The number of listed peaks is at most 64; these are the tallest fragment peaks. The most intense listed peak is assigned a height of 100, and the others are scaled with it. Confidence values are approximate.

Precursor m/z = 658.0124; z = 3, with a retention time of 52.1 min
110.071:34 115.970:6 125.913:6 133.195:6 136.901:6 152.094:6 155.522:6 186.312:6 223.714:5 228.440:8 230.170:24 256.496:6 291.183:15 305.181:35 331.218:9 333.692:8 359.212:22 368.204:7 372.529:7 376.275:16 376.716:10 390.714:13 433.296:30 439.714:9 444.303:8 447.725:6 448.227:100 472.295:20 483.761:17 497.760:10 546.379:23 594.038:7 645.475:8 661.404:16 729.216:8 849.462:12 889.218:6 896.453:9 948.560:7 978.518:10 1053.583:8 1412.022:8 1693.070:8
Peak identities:
376.275  y1
433.296  y2
546.379  y3
661.404  y4
849.462  y6
978.518  y7
359.212  b1
472.295  b2
305.181  b3^2
333.692  b4^2
390.714  b5^2
448.227  b6^2
497.760  b7^2
439.714  b6-17^2
331.218  a1
444.303  a2
110.071  imm. H
230.170  whole tag
Assignment: [TMT6plex]-EIHGNDVEGMDLGK[TMT6plex] 0.99
PTMs: a TMT 6/10/11-plex tag on the N-terminus and a TMT 6/10/11-plex tag on K14
Chemical formula: C78[13C]8H140N20[15N]2O28S
Calculated mass: 1971.0137 Da
Precursor error: +0.8 ppm
Share of listed intensity explained: 68%
Bond coverage: 12 of 13
Source protein: Myozenin 2 (MYOZ2, A0A5F9C8L8)
Protein positions: 28-41
Species: Oryctolagus cuniculus
Order taken from the database: G9-M10

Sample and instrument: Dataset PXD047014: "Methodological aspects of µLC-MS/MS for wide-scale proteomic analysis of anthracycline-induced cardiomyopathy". Organism of origin: Oryctolagus cuniculus. Conditions of this sample: strain: New Zealand White; material: left ventricular myocardium; tmt channels: daunorubicin-treated and saline control, 3 animals each. The peptides result from digestion with trypsin. Instrument and fragmentation method: Q Exactive, HCD.